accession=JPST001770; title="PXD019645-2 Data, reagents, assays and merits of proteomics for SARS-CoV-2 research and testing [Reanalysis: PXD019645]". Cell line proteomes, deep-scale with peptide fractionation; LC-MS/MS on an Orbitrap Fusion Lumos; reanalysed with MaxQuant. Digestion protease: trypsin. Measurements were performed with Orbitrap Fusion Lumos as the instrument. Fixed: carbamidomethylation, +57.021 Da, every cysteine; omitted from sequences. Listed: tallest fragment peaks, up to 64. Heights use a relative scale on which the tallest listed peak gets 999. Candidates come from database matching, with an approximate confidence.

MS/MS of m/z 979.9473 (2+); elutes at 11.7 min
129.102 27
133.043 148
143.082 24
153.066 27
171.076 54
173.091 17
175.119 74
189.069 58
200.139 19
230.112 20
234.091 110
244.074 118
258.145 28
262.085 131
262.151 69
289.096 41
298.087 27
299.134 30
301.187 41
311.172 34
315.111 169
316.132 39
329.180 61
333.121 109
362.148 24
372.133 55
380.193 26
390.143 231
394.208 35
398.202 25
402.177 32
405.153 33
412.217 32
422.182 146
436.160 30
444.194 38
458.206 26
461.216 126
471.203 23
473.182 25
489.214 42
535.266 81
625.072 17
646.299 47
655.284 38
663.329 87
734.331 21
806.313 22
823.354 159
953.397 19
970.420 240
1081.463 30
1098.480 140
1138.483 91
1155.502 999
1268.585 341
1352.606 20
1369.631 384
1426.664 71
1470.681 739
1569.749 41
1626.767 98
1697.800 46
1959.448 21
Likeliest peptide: CTAGVTTLGQFCQLCSR (confident, 99%)
Modifications: only the fixed ones; Elemental formula: C79H131N25O27S3; Calculated mass: 1957.8808 Da; Share of listed intensity explained: 87%; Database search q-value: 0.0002
Identified fragments:
- a1, 133.04
- int(TA), 173.09
- y1, 175.12
- int(TAG), 230.11
- a2, 234.09
- b2-H2O, 244.07
- int(GVT), 258.15
- b2, 262.09
- y2, 262.15
- int(CQ), 289.10
- b3-H2O, 315.11
- int(TAGV), 329.18
- b3, 333.12
- a4, 362.15
- b4-H2O, 372.13
- b4, 390.14
- int(CQL), 402.18
- y3-NH3, 405.15
- y3, 422.18
- a5, 461.22
- b5-H2O, 471.20
- b5, 489.21
- y4, 535.27
- y5-NH3, 646.30
- y5, 663.33
- y6, 823.35
- y7-NH3, 953.40
- y7, 970.42
- y8-NH3, 1081.46
- y8, 1098.48
- y9-NH3, 1138.48
- y9, 1155.50
- y10, 1268.59
- y11-NH3, 1352.61
- y11, 1369.63
- y12, 1470.68
- y13, 1569.75
- y14, 1626.77
- y15, 1697.80